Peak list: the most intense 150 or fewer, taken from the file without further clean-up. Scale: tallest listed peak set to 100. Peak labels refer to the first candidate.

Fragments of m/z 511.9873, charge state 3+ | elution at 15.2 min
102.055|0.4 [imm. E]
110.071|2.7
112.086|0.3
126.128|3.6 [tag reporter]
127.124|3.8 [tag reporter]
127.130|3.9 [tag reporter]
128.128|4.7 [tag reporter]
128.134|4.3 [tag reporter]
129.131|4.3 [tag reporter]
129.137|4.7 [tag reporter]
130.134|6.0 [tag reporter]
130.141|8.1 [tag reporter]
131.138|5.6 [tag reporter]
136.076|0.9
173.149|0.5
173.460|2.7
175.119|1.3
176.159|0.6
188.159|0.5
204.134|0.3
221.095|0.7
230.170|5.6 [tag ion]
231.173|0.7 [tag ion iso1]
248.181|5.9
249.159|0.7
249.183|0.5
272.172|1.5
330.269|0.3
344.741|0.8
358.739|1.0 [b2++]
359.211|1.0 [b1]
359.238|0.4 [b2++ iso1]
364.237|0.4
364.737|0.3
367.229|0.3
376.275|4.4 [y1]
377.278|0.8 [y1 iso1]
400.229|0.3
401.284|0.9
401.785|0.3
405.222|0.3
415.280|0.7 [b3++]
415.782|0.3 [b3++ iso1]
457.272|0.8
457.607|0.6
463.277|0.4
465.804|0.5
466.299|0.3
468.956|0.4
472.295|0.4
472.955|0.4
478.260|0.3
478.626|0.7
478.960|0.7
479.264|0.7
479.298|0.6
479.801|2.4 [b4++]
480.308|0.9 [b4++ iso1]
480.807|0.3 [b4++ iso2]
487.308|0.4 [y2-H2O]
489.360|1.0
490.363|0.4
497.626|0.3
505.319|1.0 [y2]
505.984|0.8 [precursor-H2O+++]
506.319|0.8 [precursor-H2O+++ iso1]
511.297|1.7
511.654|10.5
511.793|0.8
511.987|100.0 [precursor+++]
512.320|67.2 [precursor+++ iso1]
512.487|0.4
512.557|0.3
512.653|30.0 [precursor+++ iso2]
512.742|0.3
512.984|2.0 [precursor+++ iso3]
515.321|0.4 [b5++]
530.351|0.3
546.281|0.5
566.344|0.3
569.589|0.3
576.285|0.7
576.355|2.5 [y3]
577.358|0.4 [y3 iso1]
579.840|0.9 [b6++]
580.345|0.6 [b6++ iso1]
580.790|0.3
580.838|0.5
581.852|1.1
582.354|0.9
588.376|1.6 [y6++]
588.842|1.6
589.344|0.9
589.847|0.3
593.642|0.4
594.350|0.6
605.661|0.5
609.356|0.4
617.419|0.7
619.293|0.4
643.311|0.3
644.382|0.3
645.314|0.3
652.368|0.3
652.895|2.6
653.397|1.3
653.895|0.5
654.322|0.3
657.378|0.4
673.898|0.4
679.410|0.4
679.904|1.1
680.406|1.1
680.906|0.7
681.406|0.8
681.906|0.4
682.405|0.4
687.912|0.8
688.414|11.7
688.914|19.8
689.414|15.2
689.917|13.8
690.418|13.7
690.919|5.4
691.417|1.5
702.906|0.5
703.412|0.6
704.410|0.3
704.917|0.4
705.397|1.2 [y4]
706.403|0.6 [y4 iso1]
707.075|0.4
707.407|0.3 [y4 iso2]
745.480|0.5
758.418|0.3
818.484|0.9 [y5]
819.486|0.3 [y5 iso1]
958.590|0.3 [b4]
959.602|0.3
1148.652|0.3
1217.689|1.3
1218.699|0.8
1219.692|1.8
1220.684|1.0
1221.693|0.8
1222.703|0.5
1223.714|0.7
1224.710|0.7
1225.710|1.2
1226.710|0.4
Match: (tmt)-EK(tmt)IEAEK(tmt) 99%
Formula: C60[13C]12H123N12[15N]3O20
Matched intensity: 63%
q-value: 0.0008
Source protein: UV excision repair protein RAD23 homolog A (RAD23A, P54725)
Species: Homo sapiens
Neutral mass: 1532.940 Da

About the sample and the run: Material from Homo sapiens was analysed. Cleaved with trypsin. Fragmentation by HCD; spectra measured on Orbitrap Fusion.